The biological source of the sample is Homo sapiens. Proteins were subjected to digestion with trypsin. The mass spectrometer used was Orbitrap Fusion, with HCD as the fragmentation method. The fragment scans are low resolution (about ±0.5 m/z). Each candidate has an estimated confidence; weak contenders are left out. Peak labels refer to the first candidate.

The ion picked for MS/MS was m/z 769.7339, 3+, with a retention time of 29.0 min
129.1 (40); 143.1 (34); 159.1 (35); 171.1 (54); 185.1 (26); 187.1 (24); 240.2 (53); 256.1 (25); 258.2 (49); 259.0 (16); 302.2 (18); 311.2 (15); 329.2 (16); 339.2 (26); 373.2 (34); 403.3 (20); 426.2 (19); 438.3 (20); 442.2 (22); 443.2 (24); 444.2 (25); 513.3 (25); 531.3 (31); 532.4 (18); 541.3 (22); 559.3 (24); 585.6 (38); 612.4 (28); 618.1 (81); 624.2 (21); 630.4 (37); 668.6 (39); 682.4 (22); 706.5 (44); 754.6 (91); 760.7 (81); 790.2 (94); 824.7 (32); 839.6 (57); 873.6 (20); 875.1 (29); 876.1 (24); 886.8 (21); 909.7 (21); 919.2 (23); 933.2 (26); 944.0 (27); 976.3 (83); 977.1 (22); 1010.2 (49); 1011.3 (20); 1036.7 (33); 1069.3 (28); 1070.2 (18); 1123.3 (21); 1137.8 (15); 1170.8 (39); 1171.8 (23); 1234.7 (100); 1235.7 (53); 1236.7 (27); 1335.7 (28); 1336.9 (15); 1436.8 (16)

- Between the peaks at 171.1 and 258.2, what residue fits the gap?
  Observed difference: 87.1. Matching residue: serine (S). Residue mass: 87.0.

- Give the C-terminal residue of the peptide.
  K, lysine.

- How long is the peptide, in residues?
  The peptide is 23 residues long.

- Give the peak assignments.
  * 403.3 = y3 +KQK
* 531.3 = y4 +Q
* 630.4 = y5 +V
* 1036.7 = y9
* 1234.7 = y11 +PT
* 618.1 = y11 2+
* 1335.7 = y12 +T
* 668.6 = y12 2+
* 1436.8 = y13 +T
* 754.6 = y14 2+ +A
* 790.2 = y15 2+ +A
* 875.1 = y17 2+ +AV
* 976.3 = y19 2+ +DS
* 1069.3 = y21 2+ +SV
* 171.1 = b2 +VA
* 258.2 = b3 +S
* 559.3 = b6 +VDS
* 1170.8 = b13
* 585.6 = b13 2+
* 129.1 = y1-H2O
* 513.3 = y4-H2O
* 909.7 = y18-H2O 2+
* 240.2 = b3-H2O
* 339.2 = b4-H2O
* 541.3 = b6-H2O
* 944.0 = b20-H2O 2+
* 143.1 = a2
* 329.2 = a4
* 612.4 = b7-H2O or y5-H2O
* 839.6 = y16 2+ or b18 2+
* 1171.8 = b13 isotope
* 1235.7 = y11 isotope
* 1336.9 = y12 isotope

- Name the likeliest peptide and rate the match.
  VASVDSAVAATTPTSM[+15.9949]ATVQKQK
Conf.: confident

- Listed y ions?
  y3, y4, y5, y9, y11, y12, y13, y14, y15, y17, y19 and y21.

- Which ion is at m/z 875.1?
  Peak at m/z 875.1, assigned y17 2+: the last 17 residues (AVAATTPTSMATVQKQK), charge 2+.